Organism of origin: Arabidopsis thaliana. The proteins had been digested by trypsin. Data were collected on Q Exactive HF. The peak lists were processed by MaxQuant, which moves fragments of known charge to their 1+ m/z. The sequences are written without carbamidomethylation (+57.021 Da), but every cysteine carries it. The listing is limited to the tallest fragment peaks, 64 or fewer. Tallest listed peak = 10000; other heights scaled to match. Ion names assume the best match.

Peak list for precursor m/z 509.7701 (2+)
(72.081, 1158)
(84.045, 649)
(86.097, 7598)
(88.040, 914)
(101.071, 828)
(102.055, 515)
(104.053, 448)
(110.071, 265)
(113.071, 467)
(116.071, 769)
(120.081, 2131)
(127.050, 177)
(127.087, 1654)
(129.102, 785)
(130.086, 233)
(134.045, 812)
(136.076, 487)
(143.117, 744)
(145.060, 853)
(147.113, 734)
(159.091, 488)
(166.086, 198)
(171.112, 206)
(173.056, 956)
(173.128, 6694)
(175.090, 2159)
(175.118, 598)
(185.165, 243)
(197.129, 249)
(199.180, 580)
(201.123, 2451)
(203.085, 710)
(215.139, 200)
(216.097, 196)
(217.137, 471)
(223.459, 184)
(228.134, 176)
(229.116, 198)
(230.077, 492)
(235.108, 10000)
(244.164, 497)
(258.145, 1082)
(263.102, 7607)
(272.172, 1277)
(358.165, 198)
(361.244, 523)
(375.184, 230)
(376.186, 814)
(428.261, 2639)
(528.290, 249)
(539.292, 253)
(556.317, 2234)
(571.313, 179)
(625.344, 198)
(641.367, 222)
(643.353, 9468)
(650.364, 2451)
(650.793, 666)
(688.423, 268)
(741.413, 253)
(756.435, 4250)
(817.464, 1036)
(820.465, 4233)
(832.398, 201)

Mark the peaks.
  116.071 y1 +P
  272.172 y2 +R
  428.261 y4 +GV
  556.317 y5 +Q
  643.353 y6 +S
  756.435 y7 +L
  263.102 b2 +DF
  376.186 b3 +L
  539.292 y5-NH3
  625.344 y6-H2O
  88.040 a1
  235.108 a2
  173.128 internal LS-CO
  201.123 internal LS
  216.097 internal SQ
  72.081 immonium V
  84.045 immonium Q-NH3
  86.097 immonium L/I
  101.071 immonium Q
  120.081 immonium F

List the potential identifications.
DFLSQGVRP
Match probability: 99%

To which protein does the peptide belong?
Beta-glucosidase 23 (BGLU23, Q9SR37), residues 508 to 516 (not unique: other genes encoding it, 1).

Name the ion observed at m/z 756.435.
What appears at m/z 756.435 is y7, namely the last 7 residues (LSQGVRP), charge 1+.